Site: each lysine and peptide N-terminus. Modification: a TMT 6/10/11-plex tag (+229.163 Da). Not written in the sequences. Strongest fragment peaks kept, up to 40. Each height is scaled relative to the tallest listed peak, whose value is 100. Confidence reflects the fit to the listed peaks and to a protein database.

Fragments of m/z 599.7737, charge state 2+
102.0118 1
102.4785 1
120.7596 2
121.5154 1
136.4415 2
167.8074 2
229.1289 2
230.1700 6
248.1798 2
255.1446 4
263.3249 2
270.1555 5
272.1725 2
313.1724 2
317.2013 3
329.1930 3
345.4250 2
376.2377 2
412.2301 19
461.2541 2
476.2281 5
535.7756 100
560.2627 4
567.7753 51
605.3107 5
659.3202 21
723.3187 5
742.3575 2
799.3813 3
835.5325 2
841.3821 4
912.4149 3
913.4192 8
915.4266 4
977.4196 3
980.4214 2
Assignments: intact tag = 230.17, y2-NH3 = 255.14, y2 = 272.17, b1 = 317.20, y3 = 329.19, a2 = 376.24, y4-CH4SO = 412.23, b3 = 461.25, y4 = 476.23, precursor-CH4SO 2+ = 567.78, b5-CH4SO = 659.32, b5 = 723.32
Hits:
1) SSGM(+15.99)DM(+15.99)GPR - 90%
Modifications: oxidation on M4 and oxidation on M6
Elemental formula: C43[13C]4H80N13[15N]O18S2
Calculated mass: 1197.5321 Da
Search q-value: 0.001
Observed mass: 1197.533 Da

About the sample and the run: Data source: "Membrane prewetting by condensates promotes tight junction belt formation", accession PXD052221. Origin (species): Canis lupus familiaris. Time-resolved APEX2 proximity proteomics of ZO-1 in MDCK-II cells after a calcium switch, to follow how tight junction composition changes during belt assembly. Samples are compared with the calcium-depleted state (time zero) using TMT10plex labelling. Proteins were digested with trypsin. The experiment used Orbitrap Fusion Lumos as its mass spectrometer.